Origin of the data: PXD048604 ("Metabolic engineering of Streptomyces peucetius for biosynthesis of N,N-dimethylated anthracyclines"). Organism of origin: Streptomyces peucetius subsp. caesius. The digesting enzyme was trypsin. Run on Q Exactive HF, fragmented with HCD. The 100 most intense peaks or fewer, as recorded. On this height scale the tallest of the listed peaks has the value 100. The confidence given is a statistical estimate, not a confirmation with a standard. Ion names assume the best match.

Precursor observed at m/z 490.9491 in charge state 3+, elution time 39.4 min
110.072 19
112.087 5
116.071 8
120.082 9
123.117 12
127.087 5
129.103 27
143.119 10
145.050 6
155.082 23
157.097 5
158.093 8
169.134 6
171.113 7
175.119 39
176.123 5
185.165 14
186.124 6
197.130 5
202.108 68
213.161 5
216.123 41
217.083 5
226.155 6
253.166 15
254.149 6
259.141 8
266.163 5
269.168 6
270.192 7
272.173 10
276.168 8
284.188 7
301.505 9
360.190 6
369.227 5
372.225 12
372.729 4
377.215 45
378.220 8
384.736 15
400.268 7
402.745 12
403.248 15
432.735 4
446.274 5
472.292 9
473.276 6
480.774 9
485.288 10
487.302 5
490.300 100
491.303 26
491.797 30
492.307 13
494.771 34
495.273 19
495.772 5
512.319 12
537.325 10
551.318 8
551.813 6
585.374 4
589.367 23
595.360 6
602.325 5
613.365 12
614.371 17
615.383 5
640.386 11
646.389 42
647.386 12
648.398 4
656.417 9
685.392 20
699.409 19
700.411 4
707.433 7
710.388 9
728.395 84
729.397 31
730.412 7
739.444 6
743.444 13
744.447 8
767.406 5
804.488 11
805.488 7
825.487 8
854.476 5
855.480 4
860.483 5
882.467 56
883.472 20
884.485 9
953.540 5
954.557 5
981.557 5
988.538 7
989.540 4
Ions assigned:
175.12,y1
276.17,y2
377.22,y3
589.37,y5
646.39,y6
743.44,y7
372.23,y7++
270.19,b2
512.32,b4
613.37,b5
728.40,b6
882.47,b8
158.09,y1-NH3
259.14,y2-NH3
360.19,y3-NH3
472.29,y4-H2O
473.28,y4-NH3
253.17,b2-NH3
127.09,b2-NH3++
595.36,b5-H2O
710.39,b6-H2O
432.74,b8-H2O++
585.37,a5
854.48,a8
254.15,PGV internal
112.09,imm R-NH3
176.12,y1 13C
372.73,y7++ 13C
378.22,y3 13C
729.40,b6 13C
744.45,y7 13C
855.48,a8 13C
883.47,b8 13C
Proposed peptide: LRLETDPGVLTTR (99%)
Chemical formula: C63H111N19O21; Calculated monoisotopic mass: 1469.8202 Da; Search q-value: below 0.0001; Species: Streptomyces peucetius; Stretches of unproven order: L1-R2, L3-E4, V9-L10